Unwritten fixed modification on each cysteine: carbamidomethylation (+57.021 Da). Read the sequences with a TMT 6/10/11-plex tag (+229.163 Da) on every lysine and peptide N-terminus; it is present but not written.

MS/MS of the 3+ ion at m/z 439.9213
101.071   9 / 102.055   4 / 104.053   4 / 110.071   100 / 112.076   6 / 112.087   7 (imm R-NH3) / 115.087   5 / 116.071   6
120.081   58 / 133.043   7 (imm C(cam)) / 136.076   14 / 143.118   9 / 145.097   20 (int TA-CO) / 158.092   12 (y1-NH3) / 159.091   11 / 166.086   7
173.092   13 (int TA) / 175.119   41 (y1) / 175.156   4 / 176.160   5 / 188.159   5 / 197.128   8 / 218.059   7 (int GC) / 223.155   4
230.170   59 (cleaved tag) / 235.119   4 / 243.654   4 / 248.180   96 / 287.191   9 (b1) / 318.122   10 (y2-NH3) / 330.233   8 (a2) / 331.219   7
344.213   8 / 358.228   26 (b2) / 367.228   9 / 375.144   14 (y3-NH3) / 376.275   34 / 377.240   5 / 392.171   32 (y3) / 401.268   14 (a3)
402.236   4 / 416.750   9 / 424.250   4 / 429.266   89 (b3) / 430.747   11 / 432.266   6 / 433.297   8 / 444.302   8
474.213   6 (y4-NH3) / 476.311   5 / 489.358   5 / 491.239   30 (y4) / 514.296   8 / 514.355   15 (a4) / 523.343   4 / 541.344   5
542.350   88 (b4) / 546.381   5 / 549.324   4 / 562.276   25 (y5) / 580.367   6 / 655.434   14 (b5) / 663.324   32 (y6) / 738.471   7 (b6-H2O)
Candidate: GAALITAVGCR, almost certain
Elemental formula: C53[13C]4H101N16[15N]O16S
Theoretical neutral mass: 1316.7437 Da
Mass error: -1.3 ppm
Share of listed intensity explained: 53%
Bonds covered: 9 of 10
Protein: hexokinase (HK1, A0A669CG41)
Protein positions: 951-961
Protein's organism: Oreochromis niloticus
Measured neutral mass: 1316.742 Da
Order not fixed by the main ion series: G9-C10

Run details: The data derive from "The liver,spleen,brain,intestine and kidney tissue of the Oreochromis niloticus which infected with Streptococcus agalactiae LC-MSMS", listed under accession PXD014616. The sample was obtained from Oreochromis niloticus niloticus. Recorded for this sample: fraction: 10. The digestion used trypsin. Which instrument and fragmentation? Q Exactive and HCD.